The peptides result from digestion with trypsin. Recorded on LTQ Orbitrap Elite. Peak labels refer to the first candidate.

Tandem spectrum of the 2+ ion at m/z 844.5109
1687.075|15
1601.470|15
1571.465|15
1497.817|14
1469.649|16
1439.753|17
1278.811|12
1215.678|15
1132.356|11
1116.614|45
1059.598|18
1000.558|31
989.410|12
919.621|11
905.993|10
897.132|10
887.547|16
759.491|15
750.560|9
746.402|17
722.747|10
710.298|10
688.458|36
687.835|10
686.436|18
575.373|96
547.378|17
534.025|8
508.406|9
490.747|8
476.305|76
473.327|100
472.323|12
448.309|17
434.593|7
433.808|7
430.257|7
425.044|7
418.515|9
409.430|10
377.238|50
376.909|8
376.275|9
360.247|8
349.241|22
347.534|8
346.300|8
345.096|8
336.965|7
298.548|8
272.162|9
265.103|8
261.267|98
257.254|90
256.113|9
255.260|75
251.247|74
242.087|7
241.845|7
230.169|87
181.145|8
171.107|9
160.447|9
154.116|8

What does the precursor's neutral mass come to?
1687.007 Da, the result of (m/z minus 1.00728) times 2.

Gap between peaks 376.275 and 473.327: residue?
Gap of 97.052 observed, consistent with residue mass 97.053 for proline (P).

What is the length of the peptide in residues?
Peptide length = 12 residues.

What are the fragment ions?
376.275,y1
473.327,y2
686.436,y5
1000.558,y8
377.238,b1
476.305,b2
575.373,b3
688.458,b4
759.491,b5
887.547,b6
1059.598,b8
1116.614,b9
1215.678,b10
349.241,a1
448.309,a2
547.378,a3
230.169,whole tag

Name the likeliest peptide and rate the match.
1. [+229.1629]-FVVIAQDGGVPK[+229.1629] (prob. 0.99)